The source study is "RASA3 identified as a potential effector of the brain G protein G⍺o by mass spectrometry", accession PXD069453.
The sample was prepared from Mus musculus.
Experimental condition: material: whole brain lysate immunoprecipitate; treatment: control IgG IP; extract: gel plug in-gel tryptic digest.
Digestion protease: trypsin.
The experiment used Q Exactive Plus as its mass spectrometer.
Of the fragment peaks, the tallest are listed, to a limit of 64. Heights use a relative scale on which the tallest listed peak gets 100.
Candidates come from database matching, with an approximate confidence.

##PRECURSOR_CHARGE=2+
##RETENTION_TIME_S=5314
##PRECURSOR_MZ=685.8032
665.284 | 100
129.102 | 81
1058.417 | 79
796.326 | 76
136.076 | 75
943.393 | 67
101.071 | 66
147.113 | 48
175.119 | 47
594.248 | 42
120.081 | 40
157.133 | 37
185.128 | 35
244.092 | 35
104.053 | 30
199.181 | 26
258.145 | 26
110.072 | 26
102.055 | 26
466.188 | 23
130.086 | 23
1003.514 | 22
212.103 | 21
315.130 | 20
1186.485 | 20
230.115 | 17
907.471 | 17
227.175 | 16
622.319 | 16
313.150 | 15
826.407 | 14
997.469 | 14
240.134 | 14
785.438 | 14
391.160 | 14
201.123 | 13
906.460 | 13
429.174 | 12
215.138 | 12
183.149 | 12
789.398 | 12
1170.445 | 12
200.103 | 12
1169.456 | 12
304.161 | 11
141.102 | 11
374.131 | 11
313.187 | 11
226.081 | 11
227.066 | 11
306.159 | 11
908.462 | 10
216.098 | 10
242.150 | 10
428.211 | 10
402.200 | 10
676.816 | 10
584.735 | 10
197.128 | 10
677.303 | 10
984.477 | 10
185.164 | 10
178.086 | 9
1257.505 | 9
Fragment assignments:
y1 +R: 175.119
y2 +M: 306.159
y3 +C[Carbamidomethyl]: 466.188
y4 +Q: 594.248
y5 +A: 665.284
y6 +M: 796.326
y7 +F: 943.393
y8 +D: 1058.417
y9 +Q: 1186.485
y10 +A: 1257.505
b2 +LA: 185.128
b3 +Q: 313.187
b4 +D: 428.211
y9-NH3: 1169.456
y9-H2O^2: 584.735
a2: 157.133
internal AQ: 200.103
internal QD-CO: 216.098
internal QD: 244.092
internal AQD: 315.130
internal QDF: 391.160
Imm-Q: 101.071
Imm-M: 104.053
Imm-F: 120.081
Candidates: {"LAQDFMAQC[Carbamidomethyl]MR": "99%"}
Modifications: carbamidomethylation on C9
Formula: C56H91N17O17S3
Mass error: -1.6 ppm
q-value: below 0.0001
Taxon: Mus musculus
Precursor neutral mass: 1369.592 Da
Residues the ladder does not order: none